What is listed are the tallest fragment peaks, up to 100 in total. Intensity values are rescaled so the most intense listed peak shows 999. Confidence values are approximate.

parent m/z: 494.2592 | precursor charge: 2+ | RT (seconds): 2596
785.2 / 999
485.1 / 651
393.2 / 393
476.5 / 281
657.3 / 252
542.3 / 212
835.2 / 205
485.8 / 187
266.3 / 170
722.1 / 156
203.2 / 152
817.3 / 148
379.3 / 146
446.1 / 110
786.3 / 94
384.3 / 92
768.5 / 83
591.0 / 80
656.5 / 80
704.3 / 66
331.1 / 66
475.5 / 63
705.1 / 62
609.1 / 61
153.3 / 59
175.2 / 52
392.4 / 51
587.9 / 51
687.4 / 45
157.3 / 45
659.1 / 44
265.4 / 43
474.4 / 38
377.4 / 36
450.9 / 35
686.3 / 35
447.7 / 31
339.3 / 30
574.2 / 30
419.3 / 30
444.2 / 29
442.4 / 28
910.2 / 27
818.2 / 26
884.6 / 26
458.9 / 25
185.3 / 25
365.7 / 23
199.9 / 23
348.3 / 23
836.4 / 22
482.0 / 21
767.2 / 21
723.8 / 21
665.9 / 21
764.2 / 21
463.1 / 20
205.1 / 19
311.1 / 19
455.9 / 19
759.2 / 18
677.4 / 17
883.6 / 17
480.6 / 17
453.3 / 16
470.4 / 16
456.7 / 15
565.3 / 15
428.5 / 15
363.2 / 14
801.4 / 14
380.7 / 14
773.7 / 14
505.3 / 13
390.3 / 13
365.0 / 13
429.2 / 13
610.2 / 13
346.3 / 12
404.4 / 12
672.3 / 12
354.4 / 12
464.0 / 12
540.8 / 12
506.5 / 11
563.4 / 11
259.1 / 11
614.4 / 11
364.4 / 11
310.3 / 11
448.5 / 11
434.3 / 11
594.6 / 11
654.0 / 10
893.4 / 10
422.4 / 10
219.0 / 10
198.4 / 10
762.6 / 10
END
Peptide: SDQDYILK(+6.02), very high
Molecular formula: C37[13C]6H68N10O16
Theoretical neutral mass: 986.5016 Da
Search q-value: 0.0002
Protein: Proliferation-associated protein 2G4 (Pa2g4, P50580)
Position in protein: 94-101
Precursor neutral mass: 986.504 Da
Residues the ladder does not order: S1-D2
Assignments:
ion	m/z
y_1	153.3
y_2	266.3
y_3	379.3
y_4	542.3
y_5	657.3
y_6	785.2
y_6++	393.2
b_2	203.2
b_3	331.1
b_4	446.1
b_5	609.1
b_6	722.1
b_7	835.2
y_6-NH3	768.5
y_6-H2O++	384.3
b_5-H2O	591.0
b_6-H2O	704.3
b_7-H2O	817.3
parent-H2O++	485.1
b_5 13C	610.2
y_6 13C	786.3
b_7 13C	836.4

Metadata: The analysed material came from Mus musculus. The digesting enzyme was trypsin. Analysis was carried out on LTQ Orbitrap. Fragments were measured at unit resolution, so match them within 0.5 m/z.